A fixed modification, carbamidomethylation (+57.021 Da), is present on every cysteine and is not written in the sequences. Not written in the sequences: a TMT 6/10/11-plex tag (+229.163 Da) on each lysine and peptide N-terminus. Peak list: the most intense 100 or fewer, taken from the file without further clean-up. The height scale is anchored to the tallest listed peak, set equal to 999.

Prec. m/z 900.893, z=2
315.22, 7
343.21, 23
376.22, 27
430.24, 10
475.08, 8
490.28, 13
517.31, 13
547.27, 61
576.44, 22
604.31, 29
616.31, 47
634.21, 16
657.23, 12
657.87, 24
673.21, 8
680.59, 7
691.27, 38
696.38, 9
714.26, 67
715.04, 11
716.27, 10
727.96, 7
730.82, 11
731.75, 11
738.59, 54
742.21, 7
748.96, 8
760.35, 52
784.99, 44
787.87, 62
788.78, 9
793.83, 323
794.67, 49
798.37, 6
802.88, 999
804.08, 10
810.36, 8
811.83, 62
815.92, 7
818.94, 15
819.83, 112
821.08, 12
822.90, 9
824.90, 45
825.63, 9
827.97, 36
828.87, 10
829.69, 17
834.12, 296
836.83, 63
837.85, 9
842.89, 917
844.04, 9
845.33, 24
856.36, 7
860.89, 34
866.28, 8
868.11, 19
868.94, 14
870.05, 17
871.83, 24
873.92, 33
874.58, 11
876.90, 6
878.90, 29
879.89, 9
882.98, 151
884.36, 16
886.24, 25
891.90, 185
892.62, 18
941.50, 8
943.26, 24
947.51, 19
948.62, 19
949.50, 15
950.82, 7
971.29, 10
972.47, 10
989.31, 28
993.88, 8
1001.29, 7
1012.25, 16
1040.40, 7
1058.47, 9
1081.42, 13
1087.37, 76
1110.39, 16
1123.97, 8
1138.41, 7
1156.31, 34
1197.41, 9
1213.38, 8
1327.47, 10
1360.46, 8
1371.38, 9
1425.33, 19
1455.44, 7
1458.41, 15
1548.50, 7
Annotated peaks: 376.22: y1 +K, 547.27: y3 +GN, 714.26: y4 +S[Phospho], 943.26: y6 +ND, 343.21: b1 +L, 604.31: b4 +SSS, 691.27: b5 +S, 1087.37: b8 +S[Phospho]ND, 616.31: y4-H3PO4, 845.33: y6-H3PO4, 760.35: b6-H3PO4, 989.31: b8-H3PO4, 1156.31: b9-H3PO4, 1327.47: b11-H3PO4, 576.44: a4, 891.90: parent-H2O^2
Peptide call: LSSSSS[Phospho]NDS[Phospho]GNK
Posterior probability: 98%
PTMs: phosphorylation on S6 and phosphorylation on S9; Calculated mass: 1799.7745 Da; Matched intensity: 15%; Protein: Neuroblast differentiation-associated protein AHNAK (AHNAK, Q09666); Location: 5862-5873; Organism: Homo sapiens; Residues whose order the peaks leave open: N7-D8, G10-N11

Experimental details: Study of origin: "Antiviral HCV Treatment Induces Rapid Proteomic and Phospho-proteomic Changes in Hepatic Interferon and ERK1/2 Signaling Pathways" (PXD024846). Origin (species): Homo sapiens. Sample details: material: liver biopsy; clinical group: chronic hepatitis C virus infection; treatment: before and after direct-acting antiviral therapy mixed in TMT plex. The instrument used was Orbitrap Fusion. Fragments were measured at unit resolution, so match them within 0.5 m/z.